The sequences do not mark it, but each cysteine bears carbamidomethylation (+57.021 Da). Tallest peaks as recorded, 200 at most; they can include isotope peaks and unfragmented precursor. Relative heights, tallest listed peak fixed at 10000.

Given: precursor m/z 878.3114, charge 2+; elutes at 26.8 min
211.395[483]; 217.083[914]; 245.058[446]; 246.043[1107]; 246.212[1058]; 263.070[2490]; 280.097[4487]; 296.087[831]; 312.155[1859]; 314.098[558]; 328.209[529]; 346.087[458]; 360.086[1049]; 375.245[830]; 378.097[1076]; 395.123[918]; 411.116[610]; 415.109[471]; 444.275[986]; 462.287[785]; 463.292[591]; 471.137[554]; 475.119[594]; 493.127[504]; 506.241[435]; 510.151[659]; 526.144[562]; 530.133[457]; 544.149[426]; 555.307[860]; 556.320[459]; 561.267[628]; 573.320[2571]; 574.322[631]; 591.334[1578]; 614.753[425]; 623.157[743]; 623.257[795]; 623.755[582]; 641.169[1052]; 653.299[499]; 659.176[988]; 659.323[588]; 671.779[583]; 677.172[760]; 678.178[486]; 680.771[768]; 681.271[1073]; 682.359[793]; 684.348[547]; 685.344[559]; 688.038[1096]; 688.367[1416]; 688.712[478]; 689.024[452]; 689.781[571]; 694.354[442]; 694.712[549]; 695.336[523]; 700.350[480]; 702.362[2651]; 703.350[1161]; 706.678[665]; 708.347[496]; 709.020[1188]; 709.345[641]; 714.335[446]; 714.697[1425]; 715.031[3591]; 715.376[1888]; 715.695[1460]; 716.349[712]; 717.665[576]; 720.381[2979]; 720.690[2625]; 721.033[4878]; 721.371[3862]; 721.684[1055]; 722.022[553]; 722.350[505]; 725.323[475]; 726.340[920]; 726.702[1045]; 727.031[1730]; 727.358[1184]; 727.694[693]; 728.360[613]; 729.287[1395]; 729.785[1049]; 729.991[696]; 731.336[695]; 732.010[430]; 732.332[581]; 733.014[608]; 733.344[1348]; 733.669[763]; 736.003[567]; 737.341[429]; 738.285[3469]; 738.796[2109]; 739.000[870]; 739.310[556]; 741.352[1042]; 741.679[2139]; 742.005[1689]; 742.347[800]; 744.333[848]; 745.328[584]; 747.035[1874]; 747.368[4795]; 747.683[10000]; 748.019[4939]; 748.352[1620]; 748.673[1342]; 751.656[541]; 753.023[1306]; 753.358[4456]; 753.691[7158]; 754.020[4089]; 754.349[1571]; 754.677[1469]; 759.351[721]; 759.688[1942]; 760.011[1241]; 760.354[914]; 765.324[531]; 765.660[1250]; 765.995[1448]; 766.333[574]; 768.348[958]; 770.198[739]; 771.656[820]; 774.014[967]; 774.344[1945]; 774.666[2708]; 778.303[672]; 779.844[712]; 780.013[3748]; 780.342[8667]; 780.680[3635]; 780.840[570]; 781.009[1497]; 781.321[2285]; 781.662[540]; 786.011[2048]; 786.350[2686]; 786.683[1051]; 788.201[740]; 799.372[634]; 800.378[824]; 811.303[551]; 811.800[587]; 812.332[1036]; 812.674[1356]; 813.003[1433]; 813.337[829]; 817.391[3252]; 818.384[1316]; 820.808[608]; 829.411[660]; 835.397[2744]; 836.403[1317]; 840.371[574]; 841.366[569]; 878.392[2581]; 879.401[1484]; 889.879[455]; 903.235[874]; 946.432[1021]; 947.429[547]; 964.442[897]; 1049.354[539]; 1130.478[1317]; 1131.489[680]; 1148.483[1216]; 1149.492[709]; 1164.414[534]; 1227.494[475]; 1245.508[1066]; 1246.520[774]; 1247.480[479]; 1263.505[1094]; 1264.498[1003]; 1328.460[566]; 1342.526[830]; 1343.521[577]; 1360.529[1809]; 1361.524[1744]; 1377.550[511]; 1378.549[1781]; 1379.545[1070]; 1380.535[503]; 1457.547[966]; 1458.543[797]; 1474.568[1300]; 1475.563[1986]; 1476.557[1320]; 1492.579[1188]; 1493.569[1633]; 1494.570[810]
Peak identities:
- y2 +NM(+15.99), 280.097
- y3 +D, 395.123
- y4 +D, 510.151
- b2 +ES, 217.083
- b4 +LK(+4.03), 462.287
- b5 +E, 591.334
- b6 +E, 720.381
- b7 +D, 835.397
- b8 +E, 964.442
- y2-NH3, 263.070
- y3-NH3, 378.097
- y4-NH3, 493.127
- y11-H3PO4, 1328.460
- b3-H2O, 312.155
- b4-H2O, 444.275
- b5-H2O, 573.320
- b6-H2O, 702.362
- b6-NH3, 703.350
- b7-H2O, 817.391
- b7-NH3, 818.384
- b8-H2O, 946.432
- b10-H3PO4, 1148.483
- b11-H3PO4, 1263.505
- b12-H3PO4, 1378.549
- b12-H3PO4++, 689.781
- b13-H3PO4, 1492.579
- int. DDD, 346.087
- int. K(+4.03)EED, 506.241
- b5-H2O iso1, 574.322
- b7 iso1, 836.403
- b8-H2O iso1, 947.429
- b10-H3PO4 iso1, 1149.492
- b11-H3PO4 iso1, 1264.498
- b12-H3PO4 iso1, 1379.545
Proposed peptide: ESLK(+4.03)EEDES(+79.97)DDDNM(+15.99), 99%
Cleavages seen: 9 of 13
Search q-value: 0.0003
From protein: Proteasome subunit alpha type-3 (PSMA3, P25788)
Protein positions: 242-255
Organism: Homo sapiens
Measured neutral mass: 1754.608 Da
Order not fixed by the main ion series: E1-S2, L3-K4, S9-D10, N13-M14

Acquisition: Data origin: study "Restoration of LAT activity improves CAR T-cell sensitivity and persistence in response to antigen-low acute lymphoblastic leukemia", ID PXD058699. Taxon: Homo sapiens. Recorded for this sample: strain: Jurkat (CD22BBz CAR clone) co-incubated with NALM6; material: cells; time: 15 min co-incubation; extract: phosphopeptides (TiO2 and Fe-NTA enrichment); fraction: high pH fraction 6. Digestion protease: trypsin. Instrument used: Q Exactive HF-X. Fragmentation used: HCD.